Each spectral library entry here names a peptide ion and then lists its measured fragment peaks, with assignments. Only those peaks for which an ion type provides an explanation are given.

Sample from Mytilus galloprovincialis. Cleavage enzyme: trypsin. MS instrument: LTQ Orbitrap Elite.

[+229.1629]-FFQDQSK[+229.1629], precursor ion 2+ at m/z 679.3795
230.170 | 999 = cleaved tag
767.395 | 300 = b4
377.238 | 261 = b1
349.244 | 216 = a1
591.366 | 200 = y3
981.521 | 158 = y6
376.275 | 134 = y1
895.449 | 129 = b5
463.307 | 110 = y2
524.307 | 90 = b2
652.365 | 86 = b3
706.394 | 75 = y4
574.341 | 67 = y3-NH3
120.081 | 66 = imm F
624.372 | 54 = a3
834.446 | 52 = y5
496.312 | 48 = a2
817.427 | 44 = y5-NH3
Estimated probability: 99%

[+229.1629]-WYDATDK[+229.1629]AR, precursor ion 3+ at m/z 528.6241
230.170 | 999 = cleaved tag
694.339 | 765 = b3
175.118 | 414 = y1
981.442 | 297 = b6
1168.597 | 263 = y8
603.413 | 154 = y3
136.075 | 117 = imm Y
416.247 | 107 = b1
Estimated probability: 90%